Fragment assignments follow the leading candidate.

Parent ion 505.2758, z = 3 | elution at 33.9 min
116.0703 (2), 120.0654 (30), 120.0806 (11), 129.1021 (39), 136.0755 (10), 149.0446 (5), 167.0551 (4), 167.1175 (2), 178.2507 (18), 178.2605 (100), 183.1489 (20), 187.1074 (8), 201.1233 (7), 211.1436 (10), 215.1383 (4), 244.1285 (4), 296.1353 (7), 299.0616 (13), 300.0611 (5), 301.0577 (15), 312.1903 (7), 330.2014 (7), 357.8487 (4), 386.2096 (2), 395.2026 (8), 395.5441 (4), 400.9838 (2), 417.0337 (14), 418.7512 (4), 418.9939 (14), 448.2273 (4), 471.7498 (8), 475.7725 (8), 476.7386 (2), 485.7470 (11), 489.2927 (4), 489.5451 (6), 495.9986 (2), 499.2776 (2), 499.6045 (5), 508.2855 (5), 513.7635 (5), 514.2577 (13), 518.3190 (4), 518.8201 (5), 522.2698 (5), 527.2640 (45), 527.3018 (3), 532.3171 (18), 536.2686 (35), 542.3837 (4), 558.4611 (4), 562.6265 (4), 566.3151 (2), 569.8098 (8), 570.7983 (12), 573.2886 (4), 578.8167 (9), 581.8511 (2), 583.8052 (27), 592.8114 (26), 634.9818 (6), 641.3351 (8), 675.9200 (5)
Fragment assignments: 120.0654 = y1, 215.1383 = y2-18, 296.1353 = b3, 312.1903 = y3-18, 330.2014 = y3, 395.2026 = b4, 476.7386 = b9-18^2, 485.7470 = b9^2, 499.6045 = precursor-17^3, 508.2855 = b5, 527.2640 = b10-18^2, 536.2686 = b10^2, 583.8052 = b11-18^2, 592.8114 = b11^2, 641.3351 = b12^2
Peptide matches:
- GTHVIHSTHTLPLT (very high)
Modifications: none
Elemental formula: C67H108N20O20
Precursor error: +0.5 ppm
Explained intensity: 33%
Source protein: Latent-transforming growth factor beta-binding protein 1 (LTBP1, Q14766)
Protein positions: 454-467
Observed mass: 1512.806 Da

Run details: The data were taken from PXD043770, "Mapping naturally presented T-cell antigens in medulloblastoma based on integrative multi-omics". Source species: Homo sapiens. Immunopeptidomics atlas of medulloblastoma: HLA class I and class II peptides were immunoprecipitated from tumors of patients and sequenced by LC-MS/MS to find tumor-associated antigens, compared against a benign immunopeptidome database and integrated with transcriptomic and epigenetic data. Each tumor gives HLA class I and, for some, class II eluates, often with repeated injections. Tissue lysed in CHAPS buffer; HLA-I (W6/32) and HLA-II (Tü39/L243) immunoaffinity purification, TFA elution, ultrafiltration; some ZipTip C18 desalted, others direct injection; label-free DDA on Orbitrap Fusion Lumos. Sample conditions: material: brain tumor tissue; clinical group: medulloblastoma; extract: HLA class II immunoprecipitation (Tü39 and L243). The workflow contained no protease digestion step. MS/MS on Orbitrap Fusion Lumos, fragmentation by HCD.